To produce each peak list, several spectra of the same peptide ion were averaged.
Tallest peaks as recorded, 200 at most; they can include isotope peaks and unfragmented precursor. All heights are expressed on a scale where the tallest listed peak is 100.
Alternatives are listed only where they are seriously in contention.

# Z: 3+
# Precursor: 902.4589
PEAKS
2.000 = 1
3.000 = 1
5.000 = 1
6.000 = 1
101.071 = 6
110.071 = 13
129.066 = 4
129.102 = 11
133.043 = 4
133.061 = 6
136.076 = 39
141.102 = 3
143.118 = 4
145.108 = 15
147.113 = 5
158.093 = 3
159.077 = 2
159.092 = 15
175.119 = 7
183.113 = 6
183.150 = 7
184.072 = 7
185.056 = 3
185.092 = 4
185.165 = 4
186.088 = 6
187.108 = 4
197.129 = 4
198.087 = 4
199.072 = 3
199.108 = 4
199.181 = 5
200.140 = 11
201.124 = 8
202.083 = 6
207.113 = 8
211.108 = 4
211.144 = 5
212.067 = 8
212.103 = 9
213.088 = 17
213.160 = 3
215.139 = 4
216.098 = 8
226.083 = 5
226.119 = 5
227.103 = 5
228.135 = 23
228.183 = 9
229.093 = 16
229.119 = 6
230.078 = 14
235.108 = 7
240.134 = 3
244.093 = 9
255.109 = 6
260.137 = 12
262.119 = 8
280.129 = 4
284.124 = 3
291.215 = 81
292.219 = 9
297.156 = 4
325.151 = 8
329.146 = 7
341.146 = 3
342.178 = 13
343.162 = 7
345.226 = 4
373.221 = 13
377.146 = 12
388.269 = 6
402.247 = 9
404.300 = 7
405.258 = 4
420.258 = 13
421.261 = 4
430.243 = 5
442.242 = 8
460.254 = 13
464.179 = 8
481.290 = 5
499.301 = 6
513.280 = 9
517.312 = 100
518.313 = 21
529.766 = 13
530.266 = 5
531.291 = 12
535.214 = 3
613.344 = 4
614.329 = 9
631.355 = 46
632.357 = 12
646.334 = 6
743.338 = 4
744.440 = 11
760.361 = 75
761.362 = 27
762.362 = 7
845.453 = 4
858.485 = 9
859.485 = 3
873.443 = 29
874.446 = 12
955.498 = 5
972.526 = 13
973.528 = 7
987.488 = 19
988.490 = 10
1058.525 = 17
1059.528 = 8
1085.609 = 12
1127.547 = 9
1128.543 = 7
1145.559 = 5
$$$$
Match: (+144.10)-DISANDINASFNDVLNNINPEK(+144.10)
Certainty: 99%
Modified residues: an iTRAQ 4-plex tag on the N-terminus and an iTRAQ 4-plex tag on K22; Formula: C110[13C]6H185N31[15N]2O41; Theoretical neutral mass: 2704.3548 Da; Explained intensity: 74%; Backbone bonds with an ion: 17 of 21
Labelled peaks:
ion	m/z
y_3	517.31
y_1	291.22
b_6	760.36
y_4	631.36
b_7	873.44
b_6 iso1	761.36
internal IN	228.14
y_3 iso1	518.31
b_8	987.49
b_9	1058.53
internal NN	229.09
whole tag	145.11
internal ND	230.08
internal LNN	342.18
y_7	972.53
b_2	373.22
b_3	460.25
y_2	420.26
b_1	260.14
b_4	531.29
y_4 iso1	632.36
y_8	1085.61
b_7 iso1	874.45
internal FND	377.15
internal IN-CO	200.14
y_5	744.44
b_8 iso1	988.49
y_6	858.49
b_4-H2O	513.28
y_2-H2O	402.25
y_4-NH3	614.33
y_1 iso1	292.22
b_10-H2O	1127.55
internal NP	212.10
b_9 iso1	1059.53
internal SFND	464.18
internal FN	262.12
internal SF-CO	207.11
internal IS	201.12
b_3-H2O	442.24
internal NDV	329.15
internal NDI	343.16
internal SF	235.11
b_10-H2O iso1	1128.54
y_7 iso1	973.53
b_6 iso2	762.36
internal IS-H2O	183.11
y_3-H2O	499.30
internal DI	229.12
internal AN	186.09
internal ND-CO	202.08
b_10	1145.56
y_7-NH3	955.50
internal PE	227.10
internal VL-CO	185.17
a_2	345.23
b_6-NH3	743.34
y_4-H2O	613.34
internal PE-CO	199.11
a_7	845.45
y_2 iso1	421.26
y_6 iso1	859.49
internal VL	213.16
internal AN-CO	158.09
internal NPE	341.15
internal SA	159.08

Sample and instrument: This one is from Plasmodium falciparum. Fragmented by HCD.